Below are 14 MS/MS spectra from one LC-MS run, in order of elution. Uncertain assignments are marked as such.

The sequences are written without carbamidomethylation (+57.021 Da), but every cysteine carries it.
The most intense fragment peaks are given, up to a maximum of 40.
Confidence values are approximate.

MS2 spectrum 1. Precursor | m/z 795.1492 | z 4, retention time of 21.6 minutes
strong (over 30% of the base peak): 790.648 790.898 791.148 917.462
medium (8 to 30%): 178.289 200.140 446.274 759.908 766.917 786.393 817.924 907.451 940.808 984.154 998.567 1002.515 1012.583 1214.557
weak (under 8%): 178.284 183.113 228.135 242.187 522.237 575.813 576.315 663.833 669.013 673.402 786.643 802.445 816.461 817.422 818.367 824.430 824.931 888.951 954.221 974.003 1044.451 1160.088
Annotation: y4 = 446.274; y6 = 673.402; y7 = 802.445; y9 = 998.567; y14^2+ = 759.908; y15^2+ = 817.422; y16^2+ = 888.951; y17^2+ = 917.462; y18^2+ = 974.003; y19^2+ = 1002.515; y22^2+ = 1160.088; y25^3+ = 907.451; y27^3+ = 984.154; b2 = 228.135; b9-17 = 1044.451; b9-18^2+ = 522.237; b11-17 = 1214.557; b12-18^2+ = 663.833; a2 = 200.140; precursor-18^4+ = 790.648; precursor-17^4+ = 790.898; precursor-17^4+ isotope = 791.148; y15^2+ isotope = 817.924
Best candidate: QVMVYTHDSIGLGE[+14.0157]DGPTHQPVEQVASLR - 20%; or QVMVYTHDSIGLGED[+14.0157]GPTHQPVEQVASLR - 10%; or QVMVYTHDSIGLGEDGPTHQPVE[+14.0157]QVASLR - 5%
Observed mass: 3176.568 Da

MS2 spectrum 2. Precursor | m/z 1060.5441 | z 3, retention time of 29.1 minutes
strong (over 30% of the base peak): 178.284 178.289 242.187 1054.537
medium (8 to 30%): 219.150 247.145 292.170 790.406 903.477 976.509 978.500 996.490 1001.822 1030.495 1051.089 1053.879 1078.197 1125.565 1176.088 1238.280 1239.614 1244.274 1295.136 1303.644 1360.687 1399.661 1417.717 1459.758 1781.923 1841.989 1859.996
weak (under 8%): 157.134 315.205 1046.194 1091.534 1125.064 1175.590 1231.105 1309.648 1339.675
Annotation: y7 = 790.406; y9 = 976.509; y10 = 1091.534; y13 = 1399.661; y17 = 1781.923; y21^2+ = 1125.064; y22^2+ = 1175.590; y23^2+ = 1239.614; y24^2+ = 1303.644; b2 = 247.145; y23-17^2+ = 1231.105; y24-17^2+ = 1295.136; a2 = 219.150; precursor-17^3+ = 1054.537; y21^2+ isotope = 1125.565; y22^2+ isotope = 1176.088
Best candidate: FVVNLQQTGCHLVVLAGNHDSVATLNESR as its M+1 isotope - 85%; or FVVN[+0.9840]LQQTGCHLVVLAGNHDSVATLNESR - 5%
Mods: only the fixed ones; Organism: Escherichia coli; Observed mass: 3178.610 Da (M+1 peak)

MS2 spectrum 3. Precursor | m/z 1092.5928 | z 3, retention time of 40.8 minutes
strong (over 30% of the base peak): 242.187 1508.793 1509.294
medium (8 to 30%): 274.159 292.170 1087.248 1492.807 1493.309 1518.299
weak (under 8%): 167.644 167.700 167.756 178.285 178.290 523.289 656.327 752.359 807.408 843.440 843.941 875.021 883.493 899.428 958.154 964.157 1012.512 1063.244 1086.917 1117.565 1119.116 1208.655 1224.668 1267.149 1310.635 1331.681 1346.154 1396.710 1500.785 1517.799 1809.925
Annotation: b6 = 656.327; b8 = 883.493; b11 = 1208.655; b23-17^2+ = 1224.668
Best candidate: ILENGEVKPLDVKVGDIVIFNDGYGVKSEK as its M+1 isotope - 35%; or ILENGEVKPLDVKVGDIVIFN[+0.9840]DGYGVKSEK - 5%
Observed mass: 3274.757 Da (M+1 peak)

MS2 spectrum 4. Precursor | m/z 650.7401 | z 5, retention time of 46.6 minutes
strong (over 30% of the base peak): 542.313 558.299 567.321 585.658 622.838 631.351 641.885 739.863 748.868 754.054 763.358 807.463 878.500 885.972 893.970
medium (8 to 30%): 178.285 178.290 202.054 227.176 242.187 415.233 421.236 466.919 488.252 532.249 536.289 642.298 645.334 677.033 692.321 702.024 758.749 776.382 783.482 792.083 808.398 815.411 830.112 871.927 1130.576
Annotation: y5 = 692.321; y6 = 763.358; b19^3+ = 702.024; b21^2+ = 1130.576; b21^3+ = 754.054
Best candidate: KTYEIKPDEQFLFHAAAGGVGLIACQWAK as its M+1 isotope - 50%
Observed mass: 3248.664 Da (M+1 peak)

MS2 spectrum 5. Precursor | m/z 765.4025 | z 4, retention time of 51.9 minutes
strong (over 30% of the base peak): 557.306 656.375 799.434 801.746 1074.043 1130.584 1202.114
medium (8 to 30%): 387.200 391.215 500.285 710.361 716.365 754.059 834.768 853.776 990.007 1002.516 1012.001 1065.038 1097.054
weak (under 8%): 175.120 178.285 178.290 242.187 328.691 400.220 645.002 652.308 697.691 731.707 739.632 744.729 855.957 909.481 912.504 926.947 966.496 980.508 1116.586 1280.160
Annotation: y1 = 175.120; y3 = 387.200; y4 = 500.285; y5 = 557.306; y6 = 656.375; y6^2+ = 328.691; y7 = 799.434; y7^2+ = 400.220; b17^2+ = 966.496; b20^2+ = 1074.043; b20^3+ = 716.365; b21^2+ = 1130.584; b21^3+ = 754.059; b22^2+ = 1202.114; b22^3+ = 801.746; b23^3+ = 834.768; b24^2+ = 1280.160; b24^3+ = 853.776; y7-18^2+ = 391.215; b7-18 = 710.361; b20-18^2+ = 1065.038
Best candidate: TPVMDALWANRPHTLIDASGLE[+14.0157]VGLPDR - 40%
Observed mass: 3057.581 Da

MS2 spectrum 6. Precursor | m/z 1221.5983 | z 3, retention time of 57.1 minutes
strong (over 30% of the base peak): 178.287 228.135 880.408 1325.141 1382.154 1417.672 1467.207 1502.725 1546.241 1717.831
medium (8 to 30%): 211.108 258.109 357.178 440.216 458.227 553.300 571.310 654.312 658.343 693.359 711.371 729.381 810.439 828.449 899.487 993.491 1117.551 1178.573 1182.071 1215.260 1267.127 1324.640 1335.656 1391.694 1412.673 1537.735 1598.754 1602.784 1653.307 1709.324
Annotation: y5 = 654.312; y7 = 880.408; y8 = 993.491; y10 = 1178.573; y12 = 1412.673; y13 = 1598.754; y19^2+ = 1117.551; y20^2+ = 1182.071; y22^2+ = 1267.127; y23^2+ = 1324.640; y24^2+ = 1382.154; y25^2+ = 1417.672; y26^2+ = 1467.207; y27^2+ = 1502.725; y28^2+ = 1546.241; y29^2+ = 1602.784; y30^2+ = 1653.307; y31^2+ = 1717.831; b2 = 228.135; b3 = 357.178; b4 = 458.227; b5 = 571.310; b6 = 658.343; b7 = 729.381; b8 = 828.449; b9 = 899.487; b26^2+ = 1391.694; y28-17^2+ = 1537.735; y31-17^2+ = 1709.324; b2-17 = 211.108; b4-18 = 440.216; b5-18 = 553.300; b7-18 = 711.371; b8-18 = 810.439; precursor-18^3+ = 1215.260; int QE = 258.109; y23^2+ isotope = 1325.141
Best candidate: VQETLSAVADDGIEQSGLHIWSFGQLPESYEQK as its M+1 isotope - 99%
Mods: none; Organism: Escherichia coli; Observed mass: 3661.773 Da (M+1 peak)

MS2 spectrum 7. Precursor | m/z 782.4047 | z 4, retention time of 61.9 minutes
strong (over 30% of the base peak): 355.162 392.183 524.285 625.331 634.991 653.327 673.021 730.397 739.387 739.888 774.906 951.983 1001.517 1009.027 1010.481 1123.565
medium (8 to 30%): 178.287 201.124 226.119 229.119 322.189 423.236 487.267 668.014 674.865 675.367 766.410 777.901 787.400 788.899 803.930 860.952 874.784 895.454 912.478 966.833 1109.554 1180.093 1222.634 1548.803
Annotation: y13^2+ = 730.397; y13^3+ = 487.267; y14^2+ = 803.930; y15^2+ = 860.952; y18^2+ = 1009.027; y18^3+ = 673.021; b2 = 229.119; b3 = 392.183; b10 = 1109.554; y17-17^2+ = 951.983; a2 = 201.124; precursor-17^4+ = 777.901
Best candidate: DIYIGTLDAFPAQNFPPADYIALGHIHR as its M+1 isotope - 60%
Observed mass: 3125.590 Da (M+1 peak)

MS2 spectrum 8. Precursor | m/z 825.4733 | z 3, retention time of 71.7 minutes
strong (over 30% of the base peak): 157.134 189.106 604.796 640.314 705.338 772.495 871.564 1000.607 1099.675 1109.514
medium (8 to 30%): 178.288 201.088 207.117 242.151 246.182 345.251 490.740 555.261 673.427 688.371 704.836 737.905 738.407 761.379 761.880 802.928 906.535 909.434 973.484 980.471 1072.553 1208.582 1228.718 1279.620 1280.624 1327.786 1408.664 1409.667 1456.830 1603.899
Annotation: y10 = 1099.675; y11 = 1228.718; y12 = 1327.786; b12^2+ = 688.371
Best candidate: FQKVFVAE[+14.0157]PSVEDTIAILRGLK - 25%; or FQK[+14.0157]VFVAEPSVEDTIAILRGLK - 5%
Observed mass: 2473.398 Da

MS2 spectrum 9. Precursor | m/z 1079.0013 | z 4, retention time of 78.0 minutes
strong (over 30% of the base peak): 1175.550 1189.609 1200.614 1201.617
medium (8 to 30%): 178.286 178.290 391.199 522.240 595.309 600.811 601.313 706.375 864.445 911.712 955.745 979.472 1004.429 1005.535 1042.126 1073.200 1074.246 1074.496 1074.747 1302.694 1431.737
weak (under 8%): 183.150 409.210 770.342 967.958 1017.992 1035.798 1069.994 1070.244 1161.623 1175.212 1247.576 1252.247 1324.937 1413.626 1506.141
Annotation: y6 = 706.375; y8 = 864.445; y9 = 979.472; y11 = 1189.609; y11^2+ = 595.309; y12 = 1302.694; y13 = 1431.737; b27^2+ = 1506.141; b4-18 = 409.210; b7-18 = 770.342; precursor-18^4+ = 1074.496; precursor-17^4+ = 1074.747
Best candidate: EPISMETPIGDDEDSHLGDFIEDTTLELPLDSATTESLR plus an aluminium ion in place of three protons (+23.958 Da), site not determined - 40%
Observed mass: 4311.976 Da

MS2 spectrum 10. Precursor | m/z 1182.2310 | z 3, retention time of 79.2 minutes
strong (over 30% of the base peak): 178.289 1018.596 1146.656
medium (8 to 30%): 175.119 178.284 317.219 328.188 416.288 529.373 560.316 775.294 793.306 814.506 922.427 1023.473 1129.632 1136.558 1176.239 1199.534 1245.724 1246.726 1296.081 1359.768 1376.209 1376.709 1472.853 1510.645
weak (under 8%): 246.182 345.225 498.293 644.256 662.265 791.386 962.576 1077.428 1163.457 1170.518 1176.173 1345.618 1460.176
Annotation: y2 = 246.182; y3 = 317.219; y4 = 416.288; y5 = 529.373; y8 = 814.506; y10 = 1018.596; y11 = 1146.656; y12 = 1245.724; y13 = 1359.768; y14 = 1472.853; y26^2+ = 1376.209; b7 = 662.265; b8 = 793.306; b12 = 1163.457; y11-17 = 1129.632; b7-18 = 644.256; b8-18 = 775.294; precursor-17^3+ = 1176.239; y12 isotope = 1246.726; y26^2+ isotope = 1376.709
Best candidate: SSATAEDMPDASFAGQQETFLNVQGFDAVLVAVK as its M+1 isotope - 45%; or SSATAEDMPDASFAGQQ[+0.9840]ETFLNVQGFDAVLVAVK - 20%; or SSATAEDMPDASFAGQ[+0.9840]QETFLNVQGFDAVLVAVK - 20%
Organism: Escherichia coli; Observed mass: 3543.671 Da (M+1 peak)

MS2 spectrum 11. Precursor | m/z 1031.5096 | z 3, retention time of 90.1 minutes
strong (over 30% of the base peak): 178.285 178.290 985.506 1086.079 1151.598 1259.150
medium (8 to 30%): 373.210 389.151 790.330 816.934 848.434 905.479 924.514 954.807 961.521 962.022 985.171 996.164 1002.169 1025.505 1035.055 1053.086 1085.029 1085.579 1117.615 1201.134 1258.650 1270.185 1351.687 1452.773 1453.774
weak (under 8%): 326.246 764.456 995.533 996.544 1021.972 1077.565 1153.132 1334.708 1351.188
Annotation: y3 = 373.210; y13 = 1452.773; y15^2+ = 848.434; y17^2+ = 961.521; y18^2+ = 1035.055; y19^2+ = 1085.579; y23^2+ = 1351.188; b3 = 389.151; y17^2+ isotope = 962.022; y19^2+ isotope = 1086.079; y23^2+ isotope = 1351.687; y13 isotope = 1453.774
Best candidate: DLCWDVMTFIIENPVVQAEEAKQPEK as its M+3 isotope - 75%; or DLCWDVMTFIIEN[+0.9840]PVVQAEEAKQPEK as its M+2 isotope - 10%
Organism: Escherichia coli; Observed mass: 3091.507 Da (M+3 peak)

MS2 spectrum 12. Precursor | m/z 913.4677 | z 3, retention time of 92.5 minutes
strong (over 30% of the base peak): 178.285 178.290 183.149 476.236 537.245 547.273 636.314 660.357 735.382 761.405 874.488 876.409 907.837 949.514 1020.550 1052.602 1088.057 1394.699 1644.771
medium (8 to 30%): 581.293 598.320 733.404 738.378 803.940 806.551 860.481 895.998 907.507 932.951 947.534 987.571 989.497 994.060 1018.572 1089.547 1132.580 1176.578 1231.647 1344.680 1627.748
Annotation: y4 = 476.236; y5 = 547.273; y6 = 660.357; y7 = 761.405; y8 = 874.488; y9 = 987.571; y11 = 1231.647; y12 = 1394.699; b6 = 598.320; b12 = 1344.680; b6-17 = 581.293
Best candidate: LANEGIFTQQELYDELLTLADE[+14.0157]AK - 25%; or LANEGIFTQQELYDELLTLAD[+14.0157]EAK - 10%
Observed mass: 2737.381 Da

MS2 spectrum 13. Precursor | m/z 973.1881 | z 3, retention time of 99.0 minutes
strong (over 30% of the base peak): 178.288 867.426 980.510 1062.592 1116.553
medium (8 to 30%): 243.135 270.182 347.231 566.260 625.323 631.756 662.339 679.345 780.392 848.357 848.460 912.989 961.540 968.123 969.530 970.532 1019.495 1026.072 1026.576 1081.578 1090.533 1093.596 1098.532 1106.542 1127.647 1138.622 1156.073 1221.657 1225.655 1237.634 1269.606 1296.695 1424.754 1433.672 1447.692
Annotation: y4 = 566.260; y5 = 679.345; y6 = 780.392; y7 = 867.426; y8 = 980.510; y9 = 1093.596; y10 = 1221.657; y18^2+ = 1081.578; b2 = 243.135; b16^2+ = 912.989; b17^2+ = 969.530; b18^2+ = 1026.072; b6-18 = 625.323; b18^2+ isotope = 1026.576
Best candidate: ELTEGLIEDDKVLLQQLISTISNW[+31.9898]K - 40%
Observed mass: 2916.542 Da

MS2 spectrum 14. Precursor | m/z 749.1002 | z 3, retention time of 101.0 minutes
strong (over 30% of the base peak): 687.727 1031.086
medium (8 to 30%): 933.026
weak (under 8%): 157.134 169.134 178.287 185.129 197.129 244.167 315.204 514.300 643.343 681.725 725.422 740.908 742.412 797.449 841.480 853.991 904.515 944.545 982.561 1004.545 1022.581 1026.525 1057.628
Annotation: y2 = 244.167; y3 = 315.204; y5 = 514.300; y6 = 643.343; y7 = 742.412; y8 = 841.480; y9 = 1004.545; y13^2+ = 740.908; y14^2+ = 797.449; y15^2+ = 853.991; y16^2+ = 904.515; y17^2+ = 933.026; y18^2+ = 982.561; y19^2+ = 1031.086; y19^3+ = 687.727; y20^3+ = 725.422; b2 = 185.129; y19-17^2+ = 1022.581; a2 = 157.134; int PV-28 = 169.134; int PV = 197.129
Best candidate: ALPVGTLLVELIYVVEAQAPK and a sodium ion in place of a proton (+21.982 Da), position not fixed by the fragments - 90%
Organism: Escherichia coli; Observed mass: 2244.279 Da

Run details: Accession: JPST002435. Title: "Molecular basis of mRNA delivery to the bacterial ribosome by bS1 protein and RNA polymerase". The specimen is from Escherichia coli. Whole-cell cross-linking of E. coli, RpoB pull-down, digestion, peptide size-exclusion chromatography fractionation; LC-MS/MS on Orbitrap Fusion Lumos. The sample: fraction: peptide SEC fraction 6. The enzyme used for digestion was trypsin. The instrument in this experiment was Orbitrap Fusion Lumos; ions were fragmented by HCD.